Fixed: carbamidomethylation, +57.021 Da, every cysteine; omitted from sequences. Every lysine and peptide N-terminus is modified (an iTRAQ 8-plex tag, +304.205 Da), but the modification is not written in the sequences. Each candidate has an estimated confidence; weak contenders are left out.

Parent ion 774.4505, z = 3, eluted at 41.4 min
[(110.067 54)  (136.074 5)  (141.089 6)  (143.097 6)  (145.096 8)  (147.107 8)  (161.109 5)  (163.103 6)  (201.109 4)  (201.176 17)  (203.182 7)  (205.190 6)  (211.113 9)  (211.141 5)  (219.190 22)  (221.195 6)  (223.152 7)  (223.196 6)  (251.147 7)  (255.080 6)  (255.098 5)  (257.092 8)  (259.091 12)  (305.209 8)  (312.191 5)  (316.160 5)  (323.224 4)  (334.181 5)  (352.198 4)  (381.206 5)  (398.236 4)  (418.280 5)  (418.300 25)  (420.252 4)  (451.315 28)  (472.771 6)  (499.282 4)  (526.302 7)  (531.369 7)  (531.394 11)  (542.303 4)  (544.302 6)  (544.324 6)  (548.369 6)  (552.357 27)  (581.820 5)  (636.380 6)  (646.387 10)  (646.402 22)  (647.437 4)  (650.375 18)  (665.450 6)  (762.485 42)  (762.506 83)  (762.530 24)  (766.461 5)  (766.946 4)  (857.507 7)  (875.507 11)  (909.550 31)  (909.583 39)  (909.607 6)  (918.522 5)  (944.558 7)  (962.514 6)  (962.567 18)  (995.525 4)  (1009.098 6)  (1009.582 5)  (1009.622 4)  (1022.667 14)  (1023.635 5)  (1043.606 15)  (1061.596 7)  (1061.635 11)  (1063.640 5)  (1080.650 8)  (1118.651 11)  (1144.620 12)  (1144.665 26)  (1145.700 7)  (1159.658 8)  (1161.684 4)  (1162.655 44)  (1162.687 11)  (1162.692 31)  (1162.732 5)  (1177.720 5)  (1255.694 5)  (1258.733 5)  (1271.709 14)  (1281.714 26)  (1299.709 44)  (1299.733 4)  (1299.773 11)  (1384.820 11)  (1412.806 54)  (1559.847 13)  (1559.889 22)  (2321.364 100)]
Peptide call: LLDQTSVTHLFPITK (confident)
Mods: only the fixed ones
Formula: C93[13C]14H177N25[15N]2O29
Calculated mass: 2320.3616 Da
Mass error: -13.7 ppm
Matched intensity: 48%
Backbone bonds with an ion: 11 of 14
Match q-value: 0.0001
Protein's organism: Arachis hypogaea
Order not fixed by the main ion series: L2-D3, Q4-T5, S6-V7
Fragment ions:
ion	m/z
internal PIT	312.191
internal THL	352.198
b1	418.300
y1	451.315
y2	552.357
b3	646.402
y3-H2O	647.437
b9^2	650.375
y3	665.450
y4	762.506
b5-H2O	857.507
b5	875.507
y5	909.583
y6	1022.667
b7-H2O	1043.606
b7	1061.596
b8-H2O	1144.665
b8	1162.655
b9-H2O	1281.714
b9	1299.709
a10	1384.820
b10	1412.806
b11	1559.889
precursor	2321.364

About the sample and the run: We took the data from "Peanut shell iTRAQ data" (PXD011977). Sampled organism(s): Arachis hypogaea. The sample: run type: fraction series; material: shell; extract: high-pH reversed-phase peptide fraction; itraq channels: mixed treatment conditions. Digestion protease: trypsin. The mass spectrometer used for acquisition was TripleTOF 5600.